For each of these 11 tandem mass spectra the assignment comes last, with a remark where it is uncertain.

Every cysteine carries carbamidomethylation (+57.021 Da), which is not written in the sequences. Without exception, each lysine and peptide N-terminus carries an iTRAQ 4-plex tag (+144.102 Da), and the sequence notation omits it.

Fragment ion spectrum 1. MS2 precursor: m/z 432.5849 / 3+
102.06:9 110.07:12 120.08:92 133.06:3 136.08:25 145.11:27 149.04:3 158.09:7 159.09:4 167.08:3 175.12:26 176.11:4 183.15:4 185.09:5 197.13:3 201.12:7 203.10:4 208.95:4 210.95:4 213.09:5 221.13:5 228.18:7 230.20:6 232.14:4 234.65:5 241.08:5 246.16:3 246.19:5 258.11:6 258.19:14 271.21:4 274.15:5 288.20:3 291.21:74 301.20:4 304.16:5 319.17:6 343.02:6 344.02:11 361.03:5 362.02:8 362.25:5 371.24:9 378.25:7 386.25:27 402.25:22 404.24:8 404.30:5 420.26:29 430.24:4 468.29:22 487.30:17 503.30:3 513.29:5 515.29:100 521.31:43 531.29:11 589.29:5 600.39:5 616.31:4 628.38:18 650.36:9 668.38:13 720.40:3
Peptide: LQEIFTEK
Conf.: 99%
Runners-up: none in contention
Modifications: only the fixed ones | Calculated mass: 1294.7376 Da | Intensity explained: 63% | Residues whose order the peaks leave open: none
Peak labels:
- Imm-E, 102.06
- Imm-F, 120.08
- tag ion, 145.11
- a1, 230.20
- int(QE), 258.11
- b1, 258.19
- y1, 291.21
- b2, 386.25
- y2-H2O, 402.25
- y2, 420.26
- a3, 487.30
- y3-H2O, 503.30
- b3, 515.29
- y3, 521.31
- a4, 600.39
- b4, 628.38
- y4-H2O, 650.36
- y4, 668.38

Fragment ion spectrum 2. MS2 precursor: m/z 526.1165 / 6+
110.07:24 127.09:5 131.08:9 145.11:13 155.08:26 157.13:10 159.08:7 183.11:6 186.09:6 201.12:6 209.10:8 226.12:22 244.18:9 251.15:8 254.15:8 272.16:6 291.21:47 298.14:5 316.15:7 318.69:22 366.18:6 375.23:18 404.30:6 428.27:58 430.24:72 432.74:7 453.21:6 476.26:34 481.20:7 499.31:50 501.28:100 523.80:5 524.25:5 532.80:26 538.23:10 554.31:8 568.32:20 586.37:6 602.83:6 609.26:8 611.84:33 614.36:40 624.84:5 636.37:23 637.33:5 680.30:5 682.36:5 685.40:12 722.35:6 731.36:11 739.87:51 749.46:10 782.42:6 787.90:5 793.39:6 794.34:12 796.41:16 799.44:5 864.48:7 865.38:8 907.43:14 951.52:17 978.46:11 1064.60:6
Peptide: VADALANAAGHLDDLPGALSALSDLHAHK
Conf.: 99%
Runners-up: none in contention
Modifications: only the fixed ones | Calculated mass: 3150.6665 Da | Intensity explained: 89% | Residues whose order the peaks leave open: A2-D3, A8-L12, P16-L19
Peak labels:
- Imm-H, 110.07
- int(PG-CO), 127.09
- int(SA-CO), 131.08
- tag ion, 145.11
- int(PG), 155.08
- int(SA), 159.08
- int(LS-H2O), 183.11
- int(AN), 186.09
- int(LS), 201.12
- int(HA), 209.10
- int(PGA), 226.12
- b1, 244.18
- int(HL), 251.15
- int(ALS-H2O), 254.15
- int(ALS), 272.16
- y1, 291.21
- int(LSD-H2O), 298.14
- int(LSD), 316.15
- y4++, 318.69
- int(HLD), 366.18
- y5++, 375.23
- y2, 428.27
- b3, 430.24
- y6++, 432.74
- int(SDLH), 453.21
- y7++, 476.26
- int(HLDD), 481.20
- y3, 499.31
- b4, 501.28
- y8-H2O++, 523.80
- y8++, 532.80
- y9++, 568.32
- a5, 586.37
- y10-H2O++, 602.83
- y10++, 611.84
- b5, 614.36
- b12++, 624.84
- y4, 636.37
- b13++, 682.36
- b6, 685.40
- b14-NH3++, 731.36
- b14++, 739.87
- y5, 749.46
- b7-NH3, 782.42
- b15-NH3++, 787.90
- b15++, 796.41
- b7, 799.44
- y6, 864.48
- y7, 951.52
- y8, 1064.60

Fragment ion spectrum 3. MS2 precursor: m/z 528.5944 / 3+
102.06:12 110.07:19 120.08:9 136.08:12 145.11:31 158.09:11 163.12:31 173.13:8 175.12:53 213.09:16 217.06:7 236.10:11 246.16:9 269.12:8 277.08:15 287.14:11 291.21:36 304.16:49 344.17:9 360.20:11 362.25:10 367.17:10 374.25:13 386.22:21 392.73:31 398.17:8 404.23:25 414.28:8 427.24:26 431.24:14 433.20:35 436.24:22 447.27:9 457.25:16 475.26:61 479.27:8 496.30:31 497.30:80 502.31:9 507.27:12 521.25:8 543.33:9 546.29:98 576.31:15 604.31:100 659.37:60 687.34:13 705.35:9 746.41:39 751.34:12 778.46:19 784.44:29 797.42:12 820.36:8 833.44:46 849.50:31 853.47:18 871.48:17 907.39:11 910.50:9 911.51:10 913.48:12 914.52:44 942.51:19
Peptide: TGTAEM[+15.9949]SSILEER
Conf.: 99%
Runners-up: none in contention
Modifications: oxidation on M6 | Calculated mass: 1582.7630 Da | Intensity explained: 52% | Residues whose order the peaks leave open: G2-T3
Peak labels:
- Imm-E, 102.06
- tag ion, 145.11
- y1-NH3, 158.09
- y1, 175.12
- b1, 246.16
- int(EM[+15.9949]), 277.08
- y2-NH3, 287.14
- y2, 304.16
- b3-H2O, 386.22
- b3, 404.23
- y3, 433.20
- a4, 447.27
- b4-H2O, 457.25
- b4, 475.26
- y4, 546.29
- a5, 576.31
- b5, 604.31
- y5, 659.37
- b6-CH4SO, 687.34
- y6, 746.41
- b6, 751.34
- b7-H2O, 820.36
- y7, 833.44
- b8-H2O, 907.39

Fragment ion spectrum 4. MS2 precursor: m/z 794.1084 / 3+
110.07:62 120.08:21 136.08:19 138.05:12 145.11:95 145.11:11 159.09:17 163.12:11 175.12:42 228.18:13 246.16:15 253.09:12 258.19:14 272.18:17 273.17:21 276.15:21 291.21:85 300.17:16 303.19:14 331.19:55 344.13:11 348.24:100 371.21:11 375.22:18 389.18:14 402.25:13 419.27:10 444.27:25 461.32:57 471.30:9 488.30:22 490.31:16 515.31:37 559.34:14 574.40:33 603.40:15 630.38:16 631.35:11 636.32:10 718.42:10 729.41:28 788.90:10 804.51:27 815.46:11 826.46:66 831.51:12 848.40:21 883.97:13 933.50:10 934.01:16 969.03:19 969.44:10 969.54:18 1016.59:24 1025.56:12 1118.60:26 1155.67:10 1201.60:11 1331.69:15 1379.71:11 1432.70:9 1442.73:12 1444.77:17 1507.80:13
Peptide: WLAVDHENVRPDMVLLGK
Conf.: 99%
Runners-up: none in contention
Modifications: only the fixed ones | Calculated mass: 2379.2977 Da | Intensity explained: 58% | Residues whose order the peaks leave open: H6-R10, P11-D12, M13-V14
Peak labels:
- Imm-H, 110.07
- tag ion, 145.11
- Imm-W, 159.09
- int(DH), 253.09
- y1, 291.21
- a1, 303.19
- b1, 331.19
- int(PDM), 344.13
- y2, 348.24
- b2, 444.27
- y3, 461.32
- b3, 515.31
- y4, 574.40
- b5, 729.41
- b12++, 788.90
- y6, 804.51
- y13++, 826.46
- y14++, 883.97
- y15++, 933.50
- y15++ isotope, 934.01
- y16++, 969.03
- y8, 1016.59
- y17++, 1025.56
- y9-NH3, 1155.67

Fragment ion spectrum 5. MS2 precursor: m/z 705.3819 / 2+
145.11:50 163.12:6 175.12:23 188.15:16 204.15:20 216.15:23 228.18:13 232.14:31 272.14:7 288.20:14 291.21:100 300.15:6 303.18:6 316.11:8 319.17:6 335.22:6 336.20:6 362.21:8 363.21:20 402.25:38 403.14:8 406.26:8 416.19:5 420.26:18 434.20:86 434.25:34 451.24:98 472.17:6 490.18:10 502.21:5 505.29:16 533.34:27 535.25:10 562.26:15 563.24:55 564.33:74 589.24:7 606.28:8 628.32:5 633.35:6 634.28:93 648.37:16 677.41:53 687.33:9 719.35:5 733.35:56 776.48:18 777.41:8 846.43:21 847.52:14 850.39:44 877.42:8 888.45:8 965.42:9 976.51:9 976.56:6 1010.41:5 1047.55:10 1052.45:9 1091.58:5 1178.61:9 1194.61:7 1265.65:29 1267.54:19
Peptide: SSDEAVILCK
Conf.: 99%
Runners-up: none in contention
Modifications: only the fixed ones | Calculated mass: 1408.7476 Da | Intensity explained: 61% | Residues whose order the peaks leave open: none
Peak labels:
- tag ion, 145.11
- a1, 204.15
- b1, 232.14
- y1, 291.21
- int(EAV), 300.15
- int(DEA), 316.11
- b2, 319.17
- int(SDEA), 403.14
- b3-H2O, 416.19
- b3, 434.20
- y2, 451.24
- a4, 535.25
- b4, 563.24
- y3, 564.33
- a5, 606.28
- b5, 634.28
- y4, 677.41
- b6, 733.35
- y5, 776.48
- b7, 846.43
- y6, 847.52
- y7, 976.56
- y8, 1091.58
- y9, 1178.61

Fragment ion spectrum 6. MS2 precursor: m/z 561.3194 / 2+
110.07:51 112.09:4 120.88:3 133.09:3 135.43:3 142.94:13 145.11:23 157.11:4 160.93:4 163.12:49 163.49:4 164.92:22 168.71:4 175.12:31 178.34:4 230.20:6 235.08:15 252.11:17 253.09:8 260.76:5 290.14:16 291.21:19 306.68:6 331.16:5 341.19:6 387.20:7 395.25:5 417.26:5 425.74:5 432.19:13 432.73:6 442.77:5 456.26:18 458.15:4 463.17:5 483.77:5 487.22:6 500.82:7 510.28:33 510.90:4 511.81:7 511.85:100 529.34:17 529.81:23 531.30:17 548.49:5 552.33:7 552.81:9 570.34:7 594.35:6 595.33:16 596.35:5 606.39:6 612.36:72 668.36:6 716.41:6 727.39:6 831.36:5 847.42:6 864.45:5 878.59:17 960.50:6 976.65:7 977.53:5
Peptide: LHDPSRPR
Conf.: 95%
Runners-up: none in contention
Modifications: only the fixed ones | Calculated mass: 1120.6223 Da | Intensity explained: 37% | Residues whose order the peaks leave open: P4-R6
Peak labels:
- Imm-H, 110.07
- Imm-R-NH3, 112.09
- tag ion, 145.11
- y1-H2O, 157.11
- y1, 175.12
- a1, 230.20
- y5++, 306.68
- int(PSR), 341.19
- b2, 395.25
- b6++, 425.74
- y7++, 432.73
- b3, 510.28
- precursor-NH3++, 552.81
- y5-H2O, 594.35
- y5-NH3, 595.33
- y5, 612.36
- y6, 727.39
- y7-NH3, 847.42
- y7, 864.45

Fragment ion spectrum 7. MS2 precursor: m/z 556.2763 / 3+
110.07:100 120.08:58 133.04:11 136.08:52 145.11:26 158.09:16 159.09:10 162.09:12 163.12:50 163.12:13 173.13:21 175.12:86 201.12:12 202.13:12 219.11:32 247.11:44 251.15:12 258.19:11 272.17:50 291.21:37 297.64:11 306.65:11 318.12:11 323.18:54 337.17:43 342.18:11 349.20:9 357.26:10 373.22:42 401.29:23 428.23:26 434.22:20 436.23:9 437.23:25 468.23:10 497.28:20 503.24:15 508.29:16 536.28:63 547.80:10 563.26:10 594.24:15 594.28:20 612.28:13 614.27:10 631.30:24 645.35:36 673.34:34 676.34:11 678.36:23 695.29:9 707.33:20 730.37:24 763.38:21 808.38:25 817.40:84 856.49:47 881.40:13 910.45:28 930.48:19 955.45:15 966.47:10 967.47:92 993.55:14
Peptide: LDYHISVQNM[+15.9949]MR
Conf.: 65%
Runners-up: LDYHISVQNMM[+15.9949]R, 30%
The fragments leave the site open.
Peak labels (first sequence):
- Imm-H, 110.07
- Imm-Y, 136.08
- tag ion, 145.11
- y1-NH3, 158.09
- y1, 175.12
- b1, 258.19
- b4++, 337.17
- b2, 373.22
- b6-H2O++, 428.23
- b6++, 437.23
- y4-CH4SO, 503.24
- a3, 508.29
- b3, 536.28
- y5-CH4SO, 631.30
- a4, 645.35
- b4, 673.34
- y5, 695.29
- y6-CH4SO, 730.37
- y7-CH4SO, 817.40
- y7, 881.40
- y8-CH4SO, 930.48

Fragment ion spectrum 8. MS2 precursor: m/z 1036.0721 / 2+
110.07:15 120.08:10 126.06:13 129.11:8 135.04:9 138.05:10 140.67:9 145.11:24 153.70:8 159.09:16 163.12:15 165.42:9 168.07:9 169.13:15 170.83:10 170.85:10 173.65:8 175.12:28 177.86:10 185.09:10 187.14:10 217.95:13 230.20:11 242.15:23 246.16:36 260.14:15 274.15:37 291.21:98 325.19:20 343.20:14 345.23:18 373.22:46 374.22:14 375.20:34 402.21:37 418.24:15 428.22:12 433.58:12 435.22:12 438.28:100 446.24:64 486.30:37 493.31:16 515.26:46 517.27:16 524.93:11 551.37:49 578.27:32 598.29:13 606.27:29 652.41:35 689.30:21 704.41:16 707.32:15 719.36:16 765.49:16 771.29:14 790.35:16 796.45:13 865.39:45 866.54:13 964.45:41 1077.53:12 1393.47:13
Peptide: ETACTTGVLQTLTLFK
Conf.: 99%
Runners-up: none in contention
Modifications: only the fixed ones | Calculated mass: 2070.1275 Da | Intensity explained: 57% | Residues whose order the peaks leave open: T6-G7
Peak labels:
- Imm-F, 120.08
- tag ion, 145.11
- int(LQ), 242.15
- a1, 246.16
- b1, 274.15
- y1, 291.21
- int(LQT-H2O), 325.19
- int(LQT), 343.20
- b2, 375.20
- a3, 418.24
- b3-H2O, 428.22
- y2, 438.28
- b3, 446.24
- y3, 551.37
- a4, 578.27
- b4, 606.27
- y4, 652.41
- b5-H2O, 689.30
- b5, 707.32
- y5, 765.49
- b6-H2O, 790.35
- b7, 865.39
- y6, 866.54
- b8, 964.45
- b9, 1077.53

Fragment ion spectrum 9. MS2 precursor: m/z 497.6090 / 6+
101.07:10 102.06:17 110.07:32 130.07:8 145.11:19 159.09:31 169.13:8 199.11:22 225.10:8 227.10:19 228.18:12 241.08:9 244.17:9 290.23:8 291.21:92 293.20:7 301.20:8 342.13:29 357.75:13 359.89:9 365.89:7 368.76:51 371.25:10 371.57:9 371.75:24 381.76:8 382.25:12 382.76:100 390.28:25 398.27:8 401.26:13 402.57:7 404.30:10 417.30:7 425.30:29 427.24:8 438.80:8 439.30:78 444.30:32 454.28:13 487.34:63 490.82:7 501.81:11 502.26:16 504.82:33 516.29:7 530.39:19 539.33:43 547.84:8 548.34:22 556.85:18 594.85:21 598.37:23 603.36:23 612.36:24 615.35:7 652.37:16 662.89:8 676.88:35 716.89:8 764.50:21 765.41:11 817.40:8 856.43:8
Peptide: IKPHLMSQEVPEDWDKQPVK
Conf.: 90%
Runners-up: none in contention
Modifications: only the fixed ones | Calculated mass: 2979.6339 Da | Intensity explained: 72% | Residues whose order the peaks leave open: I1-K2, P3-H4, K16-Q17
Peak labels:
- Imm-Q, 101.07
- Imm-E, 102.06
- Imm-H, 110.07
- tag ion, 145.11
- Imm-W, 159.09
- int(PE-CO), 199.11
- int(PE), 227.10
- y3++, 244.17
- y1, 291.21
- b5+++, 293.20
- int(PED), 342.13
- b7+++, 365.89
- b4++, 382.76
- y2, 390.28
- int(KQ), 401.26
- b5++, 439.30
- y5++, 444.30
- y3, 487.34
- y6++, 501.81
- b6++, 504.82
- int(DKQ), 516.29
- b2, 530.39
- b7-H2O++, 539.33
- b7++, 548.34
- y7++, 594.85
- y4-NH3, 598.37
- b8-H2O++, 603.36
- b8++, 612.36
- y8++, 652.37
- b9++, 676.88
- y9++, 716.89
- b4, 764.50
- y10++, 765.41

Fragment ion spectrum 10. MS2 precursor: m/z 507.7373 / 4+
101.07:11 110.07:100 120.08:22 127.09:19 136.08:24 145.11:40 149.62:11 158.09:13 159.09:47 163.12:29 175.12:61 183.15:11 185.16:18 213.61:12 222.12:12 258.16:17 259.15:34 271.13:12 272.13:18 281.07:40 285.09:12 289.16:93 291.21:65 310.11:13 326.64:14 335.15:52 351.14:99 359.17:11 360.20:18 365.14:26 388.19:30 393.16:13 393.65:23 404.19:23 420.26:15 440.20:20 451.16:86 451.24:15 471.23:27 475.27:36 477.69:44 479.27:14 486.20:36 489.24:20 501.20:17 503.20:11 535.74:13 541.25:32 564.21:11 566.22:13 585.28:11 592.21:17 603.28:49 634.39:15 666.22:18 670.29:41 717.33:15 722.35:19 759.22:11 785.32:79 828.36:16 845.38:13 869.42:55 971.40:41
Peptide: NETNNQIVWDEHDNR
Conf.: 99%
Runners-up: none in contention
Modifications: only the fixed ones | Calculated mass: 2026.9215 Da | Intensity explained: 52% | Residues whose order the peaks leave open: none
Peak labels:
- Imm-Q, 101.07
- Imm-H, 110.07
- tag ion, 145.11
- y1-NH3, 158.09
- Imm-W, 159.09
- y1, 175.12
- b1, 259.15
- y4++, 271.13
- y2-NH3, 272.13
- y2, 289.16
- y5-H2O++, 326.64
- a2, 360.20
- b2, 388.19
- y6++, 393.16
- y3, 404.19
- b3-H2O, 471.23
- y7-NH3++, 477.69
- y7++, 486.20
- b3, 489.24
- y8++, 535.74
- y4, 541.25
- b4-H2O, 585.28
- b4, 603.28
- y5, 670.29
- b5, 717.33
- y6, 785.32
- b6-NH3, 828.36
- b6, 845.38
- y7, 971.40

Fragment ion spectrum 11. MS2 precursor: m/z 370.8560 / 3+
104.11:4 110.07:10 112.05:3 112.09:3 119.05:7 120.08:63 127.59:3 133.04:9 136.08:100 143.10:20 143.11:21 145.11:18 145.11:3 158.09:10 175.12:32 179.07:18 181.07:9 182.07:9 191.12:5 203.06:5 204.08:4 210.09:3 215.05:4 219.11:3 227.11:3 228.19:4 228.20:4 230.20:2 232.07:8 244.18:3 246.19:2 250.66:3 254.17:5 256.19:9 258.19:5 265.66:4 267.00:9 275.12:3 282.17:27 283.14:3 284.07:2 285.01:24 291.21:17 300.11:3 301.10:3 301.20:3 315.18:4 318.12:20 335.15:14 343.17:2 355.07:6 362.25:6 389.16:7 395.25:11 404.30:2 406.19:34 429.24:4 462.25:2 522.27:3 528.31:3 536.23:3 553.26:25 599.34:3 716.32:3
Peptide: HLYFACR
Conf.: 90%
Runners-up: none in contention
Modifications: only the fixed ones | Calculated mass: 1109.5562 Da | Intensity explained: 62% | Residues whose order the peaks leave open: none
Peak labels:
- Imm-H, 110.07
- Imm-R-NH3, 112.09
- Imm-F, 120.08
- Imm-C(cam), 133.04
- Imm-Y, 136.08
- tag ion, 145.11
- y1-NH3, 158.09
- y1, 175.12
- int(FA-CO), 191.12
- int(AC-CO), 204.08
- int(FA), 219.11
- int(AC), 232.07
- a1, 254.17
- b1, 282.17
- y2-NH3, 318.12
- y2, 335.15
- y3-NH3, 389.16
- b2, 395.25
- y3, 406.19
- y4-NH3, 536.23
- y4, 553.26
- y5, 716.32

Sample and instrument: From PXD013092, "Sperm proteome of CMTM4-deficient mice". The specimen is from Mus musculus. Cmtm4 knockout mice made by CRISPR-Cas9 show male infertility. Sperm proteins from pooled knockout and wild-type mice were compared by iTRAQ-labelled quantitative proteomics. Sample details: material: sperm; itraq mix: Cmtm4 knockout and wild type. Protease used: trypsin. Mass spectrometer: Q Exactive.